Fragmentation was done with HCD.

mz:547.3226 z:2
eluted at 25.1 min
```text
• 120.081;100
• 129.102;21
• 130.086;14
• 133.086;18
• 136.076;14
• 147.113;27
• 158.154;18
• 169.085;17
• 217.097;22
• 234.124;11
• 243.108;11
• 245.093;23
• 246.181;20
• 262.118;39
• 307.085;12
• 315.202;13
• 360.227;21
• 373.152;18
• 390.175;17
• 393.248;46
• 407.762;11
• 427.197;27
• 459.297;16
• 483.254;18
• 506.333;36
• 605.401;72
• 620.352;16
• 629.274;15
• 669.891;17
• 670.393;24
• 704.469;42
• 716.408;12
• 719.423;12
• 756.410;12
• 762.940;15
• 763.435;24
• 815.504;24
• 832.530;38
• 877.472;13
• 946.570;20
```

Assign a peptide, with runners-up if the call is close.
FNQVVIFVK, very strong, 99%

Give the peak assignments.
  147.113 y1
  246.181 y2
  393.248 y3
  506.333 y4
  605.401 y5
  704.469 y6
  832.530 y7
  946.570 y8
  262.118 b2
  390.175 b3
  129.102 y1-H2O
  130.086 y1-NH3
  815.504 y7-NH3
  245.093 b2-NH3
  373.152 b3-NH3
  234.124 a2
  243.108 internal NQ
  360.227 internal VIF
  459.297 internal VVIF
  120.081 immonium F

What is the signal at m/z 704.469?
For m/z 704.469, the assignment is y6: the last 6 residues (VVIFVK), charge 1+.